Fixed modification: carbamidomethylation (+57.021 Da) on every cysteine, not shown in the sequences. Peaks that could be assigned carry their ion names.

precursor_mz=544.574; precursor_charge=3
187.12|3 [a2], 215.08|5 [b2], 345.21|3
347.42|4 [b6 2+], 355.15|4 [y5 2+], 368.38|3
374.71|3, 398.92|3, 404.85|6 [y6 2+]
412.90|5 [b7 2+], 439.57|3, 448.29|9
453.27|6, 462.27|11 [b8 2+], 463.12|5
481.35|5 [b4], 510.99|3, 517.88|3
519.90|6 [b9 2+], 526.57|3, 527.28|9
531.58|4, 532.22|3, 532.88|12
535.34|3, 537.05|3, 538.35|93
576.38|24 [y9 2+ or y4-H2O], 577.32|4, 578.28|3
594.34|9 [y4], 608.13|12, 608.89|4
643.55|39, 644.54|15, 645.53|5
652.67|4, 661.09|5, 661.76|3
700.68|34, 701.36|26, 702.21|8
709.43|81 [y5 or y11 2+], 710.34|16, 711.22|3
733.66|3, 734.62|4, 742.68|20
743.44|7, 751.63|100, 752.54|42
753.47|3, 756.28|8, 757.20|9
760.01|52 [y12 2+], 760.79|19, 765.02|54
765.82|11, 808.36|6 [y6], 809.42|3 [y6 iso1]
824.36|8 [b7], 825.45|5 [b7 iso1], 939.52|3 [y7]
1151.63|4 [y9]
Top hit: LTEHPDMVDCTWK (99%)
Modifications: only the fixed ones
Chemical formula: C70H106N18O23S2
Bonds covered: 7 of 12
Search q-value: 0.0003
Species: Chlamydomonas reinhardtii
Order not fixed by the main ion series: E3-H4, P5-D6, C10-K13

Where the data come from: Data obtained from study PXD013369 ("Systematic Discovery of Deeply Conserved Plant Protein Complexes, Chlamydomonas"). The sample analysed here came from Chlamydomonas reinhardtii. The sample: run type: fraction series; strain: UTEX 2337 (cell wall-less); material: whole cells; extract: nuclear extract (CelLytic PN kit); method: size exclusion fractionation (BioSep-SEC-s4000), Orbitrap Fusion; fraction: 34. The digest was prepared with trypsin. Fragment tolerance: 0.5 m/z.